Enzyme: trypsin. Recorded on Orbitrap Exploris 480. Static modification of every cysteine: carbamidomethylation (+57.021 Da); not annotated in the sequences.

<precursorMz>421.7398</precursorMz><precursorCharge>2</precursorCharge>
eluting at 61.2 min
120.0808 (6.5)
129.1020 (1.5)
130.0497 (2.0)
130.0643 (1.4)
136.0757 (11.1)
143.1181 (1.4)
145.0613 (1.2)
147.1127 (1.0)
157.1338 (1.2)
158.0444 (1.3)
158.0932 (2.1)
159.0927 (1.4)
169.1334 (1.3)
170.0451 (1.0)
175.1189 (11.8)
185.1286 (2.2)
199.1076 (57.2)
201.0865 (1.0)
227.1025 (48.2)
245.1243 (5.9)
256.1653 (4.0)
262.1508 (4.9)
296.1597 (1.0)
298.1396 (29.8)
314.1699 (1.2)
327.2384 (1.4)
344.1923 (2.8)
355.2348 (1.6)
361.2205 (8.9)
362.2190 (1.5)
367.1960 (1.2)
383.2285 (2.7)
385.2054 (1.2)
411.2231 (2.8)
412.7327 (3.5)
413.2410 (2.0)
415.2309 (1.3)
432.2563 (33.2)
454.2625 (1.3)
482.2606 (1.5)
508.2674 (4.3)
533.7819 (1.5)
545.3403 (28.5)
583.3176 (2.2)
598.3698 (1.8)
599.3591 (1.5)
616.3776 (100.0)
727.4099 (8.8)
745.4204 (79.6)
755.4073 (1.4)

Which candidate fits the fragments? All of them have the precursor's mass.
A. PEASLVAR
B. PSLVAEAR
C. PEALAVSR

Chosen: C (PEALAVSR). Totals of matched b and y ions: 6 for A, 2 for B and 11 for C.

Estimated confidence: 99%
Ions assigned:
175.12: y1
262.15: y2
361.22: y3
432.26: y4
545.34: y5
616.38: y6
745.42: y7
227.10: b2
298.14: b3
411.22: b4
482.26: b5
158.09: y1-NH3
245.12: y2-NH3
344.19: y3-NH3
415.23: y4-NH3
598.37: y6-H2O
727.41: y7-H2O
199.11: a2
383.23: a4
454.26: a5
412.73: parent-H2O^2
157.13: int. AL-CO
185.13: int. AL
201.09: int. EA
256.17: int. ALA
296.16: int. EAL-H2O
314.17: int. EAL
355.23: int. ALAV
385.21: int. EALA